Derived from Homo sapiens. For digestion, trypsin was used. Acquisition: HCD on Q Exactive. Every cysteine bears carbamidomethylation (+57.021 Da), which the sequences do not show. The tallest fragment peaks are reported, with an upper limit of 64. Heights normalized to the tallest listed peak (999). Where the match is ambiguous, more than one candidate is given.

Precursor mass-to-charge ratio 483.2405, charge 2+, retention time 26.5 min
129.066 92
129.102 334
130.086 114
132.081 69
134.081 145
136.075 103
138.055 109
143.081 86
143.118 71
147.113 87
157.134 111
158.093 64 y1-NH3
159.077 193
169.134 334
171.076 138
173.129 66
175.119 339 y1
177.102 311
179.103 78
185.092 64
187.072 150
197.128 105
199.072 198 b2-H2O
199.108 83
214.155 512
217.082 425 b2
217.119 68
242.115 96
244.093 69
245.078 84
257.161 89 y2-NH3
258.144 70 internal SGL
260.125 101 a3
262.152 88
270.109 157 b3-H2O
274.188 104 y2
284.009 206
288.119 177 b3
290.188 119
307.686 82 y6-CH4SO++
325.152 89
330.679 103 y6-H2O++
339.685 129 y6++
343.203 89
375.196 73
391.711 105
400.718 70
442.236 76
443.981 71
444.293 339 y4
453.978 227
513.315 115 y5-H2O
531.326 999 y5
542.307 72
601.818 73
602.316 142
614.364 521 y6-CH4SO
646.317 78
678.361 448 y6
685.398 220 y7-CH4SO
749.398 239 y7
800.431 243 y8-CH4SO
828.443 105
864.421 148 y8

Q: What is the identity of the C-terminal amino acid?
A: R, that is, arginine.

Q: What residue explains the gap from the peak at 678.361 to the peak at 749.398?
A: The spacing of 71.037 matches alanine (A), whose residue mass is 71.037.

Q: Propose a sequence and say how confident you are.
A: {"TN(deam)AM(ox)SGLVR": "secure"}

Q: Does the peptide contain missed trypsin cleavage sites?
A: Zero missed sites.